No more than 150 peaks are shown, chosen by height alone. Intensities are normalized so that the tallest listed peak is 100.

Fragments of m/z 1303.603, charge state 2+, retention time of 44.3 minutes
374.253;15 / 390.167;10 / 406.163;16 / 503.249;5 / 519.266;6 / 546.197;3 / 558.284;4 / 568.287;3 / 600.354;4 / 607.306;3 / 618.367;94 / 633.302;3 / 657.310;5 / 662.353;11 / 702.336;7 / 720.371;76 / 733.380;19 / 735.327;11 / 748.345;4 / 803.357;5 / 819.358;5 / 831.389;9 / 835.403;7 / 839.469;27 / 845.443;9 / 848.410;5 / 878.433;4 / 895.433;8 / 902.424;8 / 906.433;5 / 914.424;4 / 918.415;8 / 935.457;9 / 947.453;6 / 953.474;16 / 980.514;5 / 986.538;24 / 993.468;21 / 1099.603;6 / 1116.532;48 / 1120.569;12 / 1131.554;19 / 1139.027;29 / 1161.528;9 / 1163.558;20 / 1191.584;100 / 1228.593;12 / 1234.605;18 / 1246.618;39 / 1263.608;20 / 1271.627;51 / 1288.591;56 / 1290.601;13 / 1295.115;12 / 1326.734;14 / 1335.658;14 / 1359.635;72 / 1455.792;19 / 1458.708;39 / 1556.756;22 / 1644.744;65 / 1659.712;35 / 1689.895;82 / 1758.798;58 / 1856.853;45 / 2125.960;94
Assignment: SEIP[Oxidation]EYLNGEVAGDYGYDPFGLGK
Confidence: 40%
Neutral mass: 2605.191 Da
Interpreted peaks:
618.367,y6
1359.635,y13
1644.744,y16
1758.798,y17
1288.591,y12
1116.532,y10
1458.708,y14
1139.027,y21++
733.380,y7
406.163,int. P[Oxidation]EY
953.474,y9
1295.115,precursor-NH3++
735.327,b6
935.457,y9-H2O
848.410,b7
878.433,y8-H2O

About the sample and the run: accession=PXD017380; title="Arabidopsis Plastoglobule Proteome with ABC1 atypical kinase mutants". Derived from Arabidopsis thaliana. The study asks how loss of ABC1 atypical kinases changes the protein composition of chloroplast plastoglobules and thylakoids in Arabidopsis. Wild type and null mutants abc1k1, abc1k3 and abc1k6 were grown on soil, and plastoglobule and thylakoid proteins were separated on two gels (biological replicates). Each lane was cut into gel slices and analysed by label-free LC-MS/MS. The sample: strain: Col-0; time: 2.5 weeks growth; medium: soil, 16 hour photoperiod. The digesting enzyme was trypsin. Acquisition instrument: Q Exactive.